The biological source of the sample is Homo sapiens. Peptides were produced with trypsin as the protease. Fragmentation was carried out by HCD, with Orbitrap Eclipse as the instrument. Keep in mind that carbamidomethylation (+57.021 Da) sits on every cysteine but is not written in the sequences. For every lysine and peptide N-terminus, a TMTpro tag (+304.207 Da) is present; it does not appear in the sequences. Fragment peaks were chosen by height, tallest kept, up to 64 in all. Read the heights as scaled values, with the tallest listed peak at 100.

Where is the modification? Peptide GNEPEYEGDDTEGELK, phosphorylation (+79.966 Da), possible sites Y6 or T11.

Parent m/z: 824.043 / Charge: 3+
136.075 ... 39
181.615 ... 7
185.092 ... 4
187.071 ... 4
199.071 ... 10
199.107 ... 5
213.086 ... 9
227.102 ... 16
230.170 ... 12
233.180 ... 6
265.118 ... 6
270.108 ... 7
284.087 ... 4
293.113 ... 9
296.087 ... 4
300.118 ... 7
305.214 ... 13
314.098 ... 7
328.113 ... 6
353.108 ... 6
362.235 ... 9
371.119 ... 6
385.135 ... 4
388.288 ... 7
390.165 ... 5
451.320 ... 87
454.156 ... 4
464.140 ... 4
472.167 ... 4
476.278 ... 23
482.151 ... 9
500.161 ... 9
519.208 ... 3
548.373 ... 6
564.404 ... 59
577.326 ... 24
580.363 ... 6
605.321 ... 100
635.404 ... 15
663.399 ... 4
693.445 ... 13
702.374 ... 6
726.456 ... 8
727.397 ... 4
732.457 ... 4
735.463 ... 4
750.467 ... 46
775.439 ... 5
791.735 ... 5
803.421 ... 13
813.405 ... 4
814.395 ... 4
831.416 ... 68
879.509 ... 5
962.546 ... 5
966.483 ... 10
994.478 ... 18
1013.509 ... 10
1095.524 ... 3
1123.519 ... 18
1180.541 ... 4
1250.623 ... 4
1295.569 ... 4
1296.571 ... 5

b6 at 994.478, b7 at 1123.519 and b9 at 1295.569 can be matched with the modification on T11, but not with it on Y6. T11 carries the modification: GNEPEYEGDDT(ph)EGELK.

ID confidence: almost certain, 99%
Assigned peaks:
- Y immonium, 136.075
- internal EG, 187.071
- internal EP-CO, 199.107
- internal EP, 227.102
- internal EY-CO, 265.118
- internal EY, 293.113
- tag ion, 305.214
- b1, 362.235
- internal PEY, 390.165
- y1, 451.320
- b2, 476.278
- internal EPEY, 519.208
- y2, 564.404
- a3, 577.326
- b3, 605.321
- y3, 693.445
- b4, 702.374
- y4-H2O, 732.457
- y4, 750.467
- a5, 803.421
- b5-H2O, 813.405
- b5-NH3, 814.395
- b5, 831.416
- y5, 879.509
- y6-H3PO4, 962.546
- a6, 966.483
- b6, 994.478
- a7, 1095.524
- b7, 1123.519
- b8, 1180.541
- b9, 1295.569
- b9 13C, 1296.571